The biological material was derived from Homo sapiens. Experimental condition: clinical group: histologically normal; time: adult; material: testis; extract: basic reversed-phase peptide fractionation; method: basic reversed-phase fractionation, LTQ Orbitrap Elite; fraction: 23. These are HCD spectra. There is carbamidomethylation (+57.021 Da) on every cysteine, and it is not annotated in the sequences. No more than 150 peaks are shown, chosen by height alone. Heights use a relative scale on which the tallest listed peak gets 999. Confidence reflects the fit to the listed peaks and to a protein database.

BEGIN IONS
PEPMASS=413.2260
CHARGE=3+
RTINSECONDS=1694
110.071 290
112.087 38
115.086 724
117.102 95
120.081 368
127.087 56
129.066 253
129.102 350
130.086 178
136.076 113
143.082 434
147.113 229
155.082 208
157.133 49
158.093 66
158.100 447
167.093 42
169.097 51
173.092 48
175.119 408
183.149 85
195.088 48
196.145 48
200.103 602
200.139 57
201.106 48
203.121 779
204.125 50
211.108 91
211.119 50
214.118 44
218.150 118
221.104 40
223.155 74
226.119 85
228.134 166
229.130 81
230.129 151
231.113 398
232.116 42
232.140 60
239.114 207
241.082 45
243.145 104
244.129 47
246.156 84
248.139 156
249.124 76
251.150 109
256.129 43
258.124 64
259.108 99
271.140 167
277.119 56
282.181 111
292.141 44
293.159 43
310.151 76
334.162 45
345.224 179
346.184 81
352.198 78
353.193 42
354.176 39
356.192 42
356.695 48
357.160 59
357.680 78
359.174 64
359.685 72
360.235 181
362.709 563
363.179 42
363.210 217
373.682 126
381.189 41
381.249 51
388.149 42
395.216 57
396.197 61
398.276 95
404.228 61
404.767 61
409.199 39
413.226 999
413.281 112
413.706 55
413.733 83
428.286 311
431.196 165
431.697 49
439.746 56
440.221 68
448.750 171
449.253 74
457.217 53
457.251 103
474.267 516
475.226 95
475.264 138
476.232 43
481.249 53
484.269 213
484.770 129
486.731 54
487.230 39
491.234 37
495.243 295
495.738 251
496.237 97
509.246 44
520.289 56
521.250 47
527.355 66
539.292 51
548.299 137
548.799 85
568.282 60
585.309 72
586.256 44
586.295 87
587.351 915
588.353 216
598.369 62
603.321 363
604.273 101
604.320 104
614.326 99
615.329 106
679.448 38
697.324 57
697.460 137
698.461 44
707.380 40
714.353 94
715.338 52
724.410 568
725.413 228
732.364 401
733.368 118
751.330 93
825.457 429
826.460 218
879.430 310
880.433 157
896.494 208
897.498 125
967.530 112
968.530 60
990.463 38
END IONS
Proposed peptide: AAGAAATHLEVAR
ID confidence: secure, 99%
Molecular formula: C52H88N18O17
Theoretical neutral mass: 1236.6575 Da
Error: -1.1 ppm
Observed mass: 1236.656 Da
Residues the ladder does not order: none
Assignments:
110.071 immonium H
112.087 immonium R-NH3
115.086 a2
129.066 int(AG)
143.082 b2
155.082 int(AT-H2O)
158.093 y1-NH3
173.092 int(AT)
175.119 y1
200.103 b3
201.106 b3+i
211.119 int(TH-CO)
214.118 int(AAA)
221.104 int(TH-H2O)
223.155 int(HL-CO)
226.119 int(AAT-H2O)
229.130 y2-NH3
239.114 int(TH)
243.145 a4
244.129 int(AAT)
246.156 y2
251.150 int(HL)
271.140 b4
292.141 int(ATH-H2O)
310.151 int(ATH)
345.224 y3
352.198 int(THL)
362.709 y6^2
363.210 y6^2+i
381.189 int(AATH)
404.228 y7-H2O^2
413.226 prec^3
439.746 y8-H2O^2
448.750 y8^2
449.253 y8^2+i
474.267 y4
475.264 y9-H2O^2
484.269 y9^2
484.770 y9^2+i
539.292 y11-H2O^2
548.299 y11^2
548.799 y11^2+i
587.351 y5
588.353 y5+i
707.380 y6-NH3
724.410 y6
725.413 y6+i
825.457 y7
826.460 y7+i
896.494 y8
897.498 y8+i
967.530 y9
968.530 y9+i